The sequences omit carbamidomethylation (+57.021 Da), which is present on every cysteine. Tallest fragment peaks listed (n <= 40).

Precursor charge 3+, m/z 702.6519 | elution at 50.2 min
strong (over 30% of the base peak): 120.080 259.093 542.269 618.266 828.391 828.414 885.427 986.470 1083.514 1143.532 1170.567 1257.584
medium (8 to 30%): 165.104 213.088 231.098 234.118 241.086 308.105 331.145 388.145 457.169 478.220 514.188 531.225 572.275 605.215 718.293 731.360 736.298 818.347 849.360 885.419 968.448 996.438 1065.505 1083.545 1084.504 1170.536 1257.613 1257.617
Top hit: EEFCGLLSSPTGPLSSCHK
Estimated probability: 0.99
Formula: C89H140N24O31S2; Calculated mass: 2104.9558 Da; Error: -10.4 ppm; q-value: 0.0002; From protein: Fc gamma binding protein (FCGBP, H2QGB7); Location: 323-341; Protein's organism: Pan troglodytes; Observed mass: 2104.934 Da; Residues the ladder does not order: F3-L6, S16-K19
Identified fragments: y_4 at 531.225 | y_5 at 618.266 | y_6 at 731.360 | y_7 at 828.414 | y_8 at 885.427 | y_9 at 986.470 | y_10 at 1083.514 | y_10^2+ at 542.269 | y_11 at 1170.567 | y_12 at 1257.584 | b_2 at 259.093 | b_6 at 736.298 | y_9-H2O at 968.448 | y_10-H2O at 1065.505 | b_2-H2O at 241.086 | b_3-H2O at 388.145 | b_6-H2O at 718.293 | a_2 at 231.098 | int(FC) at 308.105 | int(CGL) at 331.145 | imm. F at 120.080

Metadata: The study covers Pan troglodytes and Pongo pygmaeus. Conditions of this sample: material: seminal plasma. Proteins were cut into peptides with trypsin. Tandem mass spectra were obtained on Orbitrap Fusion.